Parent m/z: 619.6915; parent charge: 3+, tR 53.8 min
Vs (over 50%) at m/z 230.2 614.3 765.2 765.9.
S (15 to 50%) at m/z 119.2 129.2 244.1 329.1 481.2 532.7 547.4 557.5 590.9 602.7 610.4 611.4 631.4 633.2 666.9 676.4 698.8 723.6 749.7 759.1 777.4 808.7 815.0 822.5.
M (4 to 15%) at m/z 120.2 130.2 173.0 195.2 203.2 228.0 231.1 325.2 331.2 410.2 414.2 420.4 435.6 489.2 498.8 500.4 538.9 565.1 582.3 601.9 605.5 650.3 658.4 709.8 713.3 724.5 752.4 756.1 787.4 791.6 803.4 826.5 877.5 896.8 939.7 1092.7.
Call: TQVPVAGLTAKPYAATLR
Confidence: 0.99
Modified residues: none
Mass error: +0.4 ppm
Explained intensity: 28%
Bonds covered: 7 of 17
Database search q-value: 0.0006
Observed mass: 1856.053 Da
Order taken from the database: T1-Q2, P4-V5, G7-K11, Y13-A15, T16-R18
Annotated peaks:
195.2,y3++
230.2,b2
329.1,b3
582.3,b12++
631.4,y12++
666.9,y13++
676.4,y6-H2O
765.2,y15++
791.6,y7
815.0,y16++

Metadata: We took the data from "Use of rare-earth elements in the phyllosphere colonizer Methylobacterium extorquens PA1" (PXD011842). The specimen is from Methylorubrum extorquens PA1. Sample details: strain: PA1; material: bacterial cells; setting: in planta (Arabidopsis thaliana phyllosphere). Proteins were digested with trypsin. Recorded with HCD fragmentation (instrument: Orbitrap Fusion). The fragment scans are low resolution (about ±0.5 m/z).